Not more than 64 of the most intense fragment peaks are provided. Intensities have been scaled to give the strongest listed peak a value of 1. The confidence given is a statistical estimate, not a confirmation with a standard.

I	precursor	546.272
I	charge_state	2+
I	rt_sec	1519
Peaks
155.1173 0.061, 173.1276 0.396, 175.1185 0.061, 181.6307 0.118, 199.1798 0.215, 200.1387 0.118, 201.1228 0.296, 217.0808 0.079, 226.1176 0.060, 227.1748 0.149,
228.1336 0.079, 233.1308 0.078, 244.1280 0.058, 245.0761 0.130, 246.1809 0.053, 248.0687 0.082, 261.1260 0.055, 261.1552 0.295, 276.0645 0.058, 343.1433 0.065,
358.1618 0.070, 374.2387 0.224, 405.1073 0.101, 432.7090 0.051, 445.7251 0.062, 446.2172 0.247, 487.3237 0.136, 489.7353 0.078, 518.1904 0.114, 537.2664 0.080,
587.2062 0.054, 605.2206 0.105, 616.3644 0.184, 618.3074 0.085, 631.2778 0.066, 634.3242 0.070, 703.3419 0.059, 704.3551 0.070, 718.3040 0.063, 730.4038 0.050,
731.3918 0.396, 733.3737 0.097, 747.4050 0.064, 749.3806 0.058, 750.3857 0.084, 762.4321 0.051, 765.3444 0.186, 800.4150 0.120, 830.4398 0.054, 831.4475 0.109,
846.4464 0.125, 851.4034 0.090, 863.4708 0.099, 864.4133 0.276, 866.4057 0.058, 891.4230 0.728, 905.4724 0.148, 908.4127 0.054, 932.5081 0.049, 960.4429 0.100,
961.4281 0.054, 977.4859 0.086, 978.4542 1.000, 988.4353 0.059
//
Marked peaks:
  261.1552 y2
  374.2387 y3
  487.3237 y4
  616.3644 y5
  731.3918 y6
  891.4230 y7
  446.2172 y7 2+
  978.4542 y8
  489.7353 y8 2+
  201.1228 b2
  605.2206 b5
  718.3040 b6
  244.1280 y2-NH3
  960.4429 y8-H2O
  961.4281 y8-NH3
  343.1433 b3-H2O
  587.2062 b5-H2O
  173.1276 a2
  537.2664 parent-H2O 2+
  199.1798 int(LL-CO)
  200.1387 int(LN-CO)
  217.0808 int(DE-CO)
  227.1748 int(LL)
  228.1336 int(LN)
  245.0761 int(DE)
  248.0687 int(SC(cam))
  276.0645 int(C(cam)D)
  358.1618 int(DEL)
  405.1073 int(C(cam)DE)
  518.1904 int(C(cam)DEL)
Top candidate: LSC(cam)DELLNK - 99%
PTMs: carbamidomethylation on C3 | Elemental formula: C45H78N12O17S | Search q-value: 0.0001 | Organism: Saccharomyces cerevisiae | Measured neutral mass: 1090.529 Da | Residues whose order the peaks leave open: N8-K9

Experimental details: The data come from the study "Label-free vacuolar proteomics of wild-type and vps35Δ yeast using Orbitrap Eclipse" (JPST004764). Organism: Saccharomyces cerevisiae. Experimental condition: strain: BY4741; material: isolated vacuoles; genotype: vps35 deletion; time: stationary phase. For digestion, trypsin was used. Acquisition: HCD on Orbitrap Eclipse.